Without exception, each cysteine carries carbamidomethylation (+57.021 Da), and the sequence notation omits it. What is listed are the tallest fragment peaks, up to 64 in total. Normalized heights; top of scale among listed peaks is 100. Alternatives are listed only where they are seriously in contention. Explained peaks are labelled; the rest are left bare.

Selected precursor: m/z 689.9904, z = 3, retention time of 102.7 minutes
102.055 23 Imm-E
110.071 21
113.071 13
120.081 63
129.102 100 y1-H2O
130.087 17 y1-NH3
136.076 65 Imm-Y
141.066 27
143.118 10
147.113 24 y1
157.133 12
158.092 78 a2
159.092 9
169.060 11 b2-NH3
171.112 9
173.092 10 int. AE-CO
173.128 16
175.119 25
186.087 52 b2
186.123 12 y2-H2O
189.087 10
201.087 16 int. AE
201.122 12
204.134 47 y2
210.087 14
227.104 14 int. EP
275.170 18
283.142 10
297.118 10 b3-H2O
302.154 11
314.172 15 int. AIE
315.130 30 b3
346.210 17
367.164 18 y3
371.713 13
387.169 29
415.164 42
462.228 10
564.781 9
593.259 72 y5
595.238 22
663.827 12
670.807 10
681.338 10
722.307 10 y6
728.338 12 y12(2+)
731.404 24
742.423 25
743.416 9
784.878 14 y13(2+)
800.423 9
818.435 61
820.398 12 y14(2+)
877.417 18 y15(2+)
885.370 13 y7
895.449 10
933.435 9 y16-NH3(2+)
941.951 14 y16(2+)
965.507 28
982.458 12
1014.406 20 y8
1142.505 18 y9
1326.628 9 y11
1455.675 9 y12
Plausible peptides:
* NAENAIEALKEYEPEM(+31.99)GK 90%
Chemical formula: C87H138N22O34S | Theoretical neutral mass: 2066.9467 Da | Precursor error: +1.3 ppm | Order not fixed by the main ion series: N1-A2, A8-L9, P14-E15

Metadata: The sample comes from Mus musculus. Conditions of this sample: genotype: wild type; material: skeletal muscle; extract: integral membrane fraction (carbonate-extracted); time: adult. Protease for the digest: trypsin.